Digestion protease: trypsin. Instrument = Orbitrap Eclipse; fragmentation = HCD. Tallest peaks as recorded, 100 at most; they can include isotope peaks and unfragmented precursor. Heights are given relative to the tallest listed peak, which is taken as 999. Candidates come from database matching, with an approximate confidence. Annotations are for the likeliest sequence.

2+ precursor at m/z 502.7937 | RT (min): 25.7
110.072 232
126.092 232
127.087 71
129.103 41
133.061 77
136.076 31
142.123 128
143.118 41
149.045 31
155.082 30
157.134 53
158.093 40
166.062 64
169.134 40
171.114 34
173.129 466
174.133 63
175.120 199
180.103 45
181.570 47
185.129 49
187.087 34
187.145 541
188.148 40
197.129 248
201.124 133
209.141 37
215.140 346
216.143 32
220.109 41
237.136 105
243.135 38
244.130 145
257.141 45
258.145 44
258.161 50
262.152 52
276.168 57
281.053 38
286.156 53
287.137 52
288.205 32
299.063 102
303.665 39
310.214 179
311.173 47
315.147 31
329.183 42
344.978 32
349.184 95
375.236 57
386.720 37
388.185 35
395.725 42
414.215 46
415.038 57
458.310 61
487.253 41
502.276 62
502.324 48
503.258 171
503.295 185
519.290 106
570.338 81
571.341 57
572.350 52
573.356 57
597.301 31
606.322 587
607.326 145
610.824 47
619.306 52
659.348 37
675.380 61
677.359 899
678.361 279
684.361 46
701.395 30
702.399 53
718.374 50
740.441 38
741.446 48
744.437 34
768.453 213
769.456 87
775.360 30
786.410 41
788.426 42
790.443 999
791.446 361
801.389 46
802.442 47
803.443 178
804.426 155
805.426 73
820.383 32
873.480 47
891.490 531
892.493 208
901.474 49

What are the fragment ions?
175.12 -> y1, 262.15 -> y2, 349.18 -> y3, 519.29 -> y4, 606.32 -> y5, 303.67 -> y5²⁺, 677.36 -> y6, 790.44 -> y7, 395.73 -> y7²⁺, 891.49 -> y8, 215.14 -> b2, 158.09 -> y1-NH3, 659.35 -> y6-H2O, 386.72 -> y7-H2O²⁺, 873.48 -> y8-H2O, 197.13 -> b2-H2O, 310.21 -> b3-H2O, 187.15 -> a2, 157.13 -> int. LA-CO, 185.13 -> int. LA, 258.15 -> int. SK(+42.01), 311.17 -> int. ASK(+42.01)-H2O, 329.18 -> int. ASK(+42.01), 126.09 -> imm K(ac)-NH3, 143.12 -> imm K(ac), 188.15 -> a2 M+1, 216.14 -> b2 M+1, 607.33 -> y5 M+1, 678.36 -> y6 M+1, 791.45 -> y7 M+1, 892.49 -> y8 M+1

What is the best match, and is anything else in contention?
ITLASK(+42.01)SSR - secure